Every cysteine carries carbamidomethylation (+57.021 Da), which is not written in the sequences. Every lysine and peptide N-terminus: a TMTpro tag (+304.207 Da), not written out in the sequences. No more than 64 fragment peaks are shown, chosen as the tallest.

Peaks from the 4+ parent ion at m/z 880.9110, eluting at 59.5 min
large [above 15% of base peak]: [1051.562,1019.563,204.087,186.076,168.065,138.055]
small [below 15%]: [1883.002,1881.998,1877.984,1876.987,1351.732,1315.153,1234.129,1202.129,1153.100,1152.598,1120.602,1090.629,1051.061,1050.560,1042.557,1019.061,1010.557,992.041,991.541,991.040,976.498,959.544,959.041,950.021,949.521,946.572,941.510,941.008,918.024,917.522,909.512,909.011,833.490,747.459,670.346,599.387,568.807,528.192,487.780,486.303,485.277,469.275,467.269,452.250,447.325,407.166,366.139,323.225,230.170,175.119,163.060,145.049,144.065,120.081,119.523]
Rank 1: M[+15.9949]IEN[+1622.5816]GSLSFLPTLR, 90%
Modifications: oxidation on M1 and an N-glycan of composition HexNAc4Hex5 on N4
Precursor error: +0.8 ppm
Explained intensity: 75%
Backbone bonds with an ion: 8 of 13
Taxon: Homo sapiens
Precursor neutral mass: 3519.615 Da
Peak assignments: 138.055 (ox HexNAc fragment), 204.087 (ox HexNAc), 1051.562 (Y1^2+ isotope), 186.076 (ox HexNAc-H2O), 168.065 (ox HexNAc-2H2O), 1051.061 (Y1^2+), 144.065 (ox HexNAc fragment), 366.139 (ox HexHexNAc), 486.303 (y4), 950.021 (Y0^2+ isotope), 949.521 (Y0^2+), 833.490 (y7), 1152.598 (b8), 175.119 (y1), 528.192 (ox Hex2HexNAc), 469.275 (y4-NH3), 452.250 (b1), 599.387 (y5), 120.081 (imm(F)), 946.572 (y8), 1090.629 (y10)

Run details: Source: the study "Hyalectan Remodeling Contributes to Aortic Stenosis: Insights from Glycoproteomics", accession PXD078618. Species of origin: Homo sapiens. Sample conditions: material: aortic valve leaflet; extract: guanidine HCl extract, glycopeptide enriched (HILIC-Z); multiplexed groups: control valve, noncalcified and calcified regions of diseased valve, pooled reference. The peptides come from proteins digested with trypsin. For these measurements the instrument was Orbitrap Ascend and fragmentation was done by HCD.